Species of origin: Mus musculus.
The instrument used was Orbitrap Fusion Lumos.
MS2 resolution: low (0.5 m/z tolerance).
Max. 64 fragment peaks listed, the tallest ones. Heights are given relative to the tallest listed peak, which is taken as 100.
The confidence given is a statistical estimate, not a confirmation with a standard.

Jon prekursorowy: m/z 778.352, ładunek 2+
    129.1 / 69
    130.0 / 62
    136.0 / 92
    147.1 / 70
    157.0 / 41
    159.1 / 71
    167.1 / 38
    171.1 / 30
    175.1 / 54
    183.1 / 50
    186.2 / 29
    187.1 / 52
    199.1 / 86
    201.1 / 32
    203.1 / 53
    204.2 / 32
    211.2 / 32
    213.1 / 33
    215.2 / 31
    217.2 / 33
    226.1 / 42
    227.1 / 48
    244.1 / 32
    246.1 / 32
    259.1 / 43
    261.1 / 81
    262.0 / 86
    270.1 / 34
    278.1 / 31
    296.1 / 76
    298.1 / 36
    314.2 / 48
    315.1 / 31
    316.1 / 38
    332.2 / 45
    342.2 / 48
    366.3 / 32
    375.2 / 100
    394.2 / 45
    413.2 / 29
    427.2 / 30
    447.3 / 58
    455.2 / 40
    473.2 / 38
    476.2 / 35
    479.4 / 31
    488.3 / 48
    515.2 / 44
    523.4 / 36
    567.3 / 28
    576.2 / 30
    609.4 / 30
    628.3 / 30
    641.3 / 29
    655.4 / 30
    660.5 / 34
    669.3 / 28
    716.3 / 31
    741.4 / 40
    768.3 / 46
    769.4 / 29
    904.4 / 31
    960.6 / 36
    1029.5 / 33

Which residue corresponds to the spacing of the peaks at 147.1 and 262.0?
It works out to 114.9, which fits aspartate (D) (residue mass 115.0).

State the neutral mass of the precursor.
1554.689 Da, i.e. (m/z − 1.00728) × 2.

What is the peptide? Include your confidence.
DSPES[+79.9663]PFEVIIDK
Confidence: confident

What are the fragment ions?
129.1 -> y1-H2O, 147.1 -> y1, 175.1 -> a2, 203.1 -> b2, 262.0 -> y2, 375.2 -> y3, 488.3 -> y4, 628.3 -> y11-H3PO4++, 716.3 -> y6, 960.6 -> y8, 1029.5 -> y9-H3PO4

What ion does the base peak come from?
m/z 375.2 is identified as y3, representing the last 3 residues (IDK), charge 1+.